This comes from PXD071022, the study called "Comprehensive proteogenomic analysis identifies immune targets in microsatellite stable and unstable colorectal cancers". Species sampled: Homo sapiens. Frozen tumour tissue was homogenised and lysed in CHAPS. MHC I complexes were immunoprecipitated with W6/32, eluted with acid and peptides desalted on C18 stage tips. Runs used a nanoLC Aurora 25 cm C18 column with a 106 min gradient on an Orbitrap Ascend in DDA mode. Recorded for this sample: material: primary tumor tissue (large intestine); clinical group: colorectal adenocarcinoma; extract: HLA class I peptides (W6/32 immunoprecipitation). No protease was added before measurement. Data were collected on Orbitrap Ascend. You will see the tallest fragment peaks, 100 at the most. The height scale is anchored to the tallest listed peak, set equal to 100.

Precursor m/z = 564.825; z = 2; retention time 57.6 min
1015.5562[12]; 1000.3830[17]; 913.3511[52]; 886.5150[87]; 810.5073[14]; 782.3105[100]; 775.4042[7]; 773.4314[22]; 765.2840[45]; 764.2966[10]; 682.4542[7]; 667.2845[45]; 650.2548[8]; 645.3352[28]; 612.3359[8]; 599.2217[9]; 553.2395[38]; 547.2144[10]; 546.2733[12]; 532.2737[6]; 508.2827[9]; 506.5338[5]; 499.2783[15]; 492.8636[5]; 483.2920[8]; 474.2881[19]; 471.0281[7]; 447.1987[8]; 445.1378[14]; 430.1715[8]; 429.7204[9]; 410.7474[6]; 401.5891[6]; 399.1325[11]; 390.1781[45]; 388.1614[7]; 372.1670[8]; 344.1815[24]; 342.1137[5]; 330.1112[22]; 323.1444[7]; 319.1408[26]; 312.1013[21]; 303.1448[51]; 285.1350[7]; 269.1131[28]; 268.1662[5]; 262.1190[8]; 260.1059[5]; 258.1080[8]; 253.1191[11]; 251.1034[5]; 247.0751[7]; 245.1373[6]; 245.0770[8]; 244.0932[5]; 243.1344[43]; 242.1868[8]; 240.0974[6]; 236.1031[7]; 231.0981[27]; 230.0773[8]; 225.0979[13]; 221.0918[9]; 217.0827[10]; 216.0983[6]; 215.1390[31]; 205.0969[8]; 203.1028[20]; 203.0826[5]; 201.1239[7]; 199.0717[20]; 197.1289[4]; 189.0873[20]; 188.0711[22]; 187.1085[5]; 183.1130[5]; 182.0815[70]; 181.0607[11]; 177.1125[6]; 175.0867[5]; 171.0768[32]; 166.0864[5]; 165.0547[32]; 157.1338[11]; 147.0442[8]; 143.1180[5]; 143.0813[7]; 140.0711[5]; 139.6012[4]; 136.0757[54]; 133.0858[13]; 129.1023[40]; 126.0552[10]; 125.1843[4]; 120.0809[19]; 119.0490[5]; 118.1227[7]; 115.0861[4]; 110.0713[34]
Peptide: IELKVVQHY - firm, 99%
Monoisotopic mass: 1127.6339 Da; Bonds covered: 8 of 8; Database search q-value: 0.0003; From protein: Intermembrane lipid transfer protein VPS13B (VPS13B, Q7Z7G8); Residues: 2741-2749; Precursor neutral mass: 1127.635 Da; Order taken from the database: none
Assigned peaks:
182.0815 → y1
319.1408 → y2
447.1987 → y3
546.2733 → y4
645.3352 → y5
773.4314 → y6
886.5150 → y7
1015.5562 → y8
508.2827 → y8++
243.1344 → b2
682.4542 → b6
810.5073 → b7
474.2881 → b8++
430.1715 → y3-NH3
499.2783 → y8-H2O++
215.1390 → a2
110.0713 → imm. H
136.0757 → imm. Y
Another precursor seems to contribute: ESMDNYSHF [z=2] - y1 166.0864, b2 217.0827, y2 303.1448, y3 390.1781, y4 553.2395, y5 667.2845, y6 782.3105, y7 913.3511, y8 1000.3830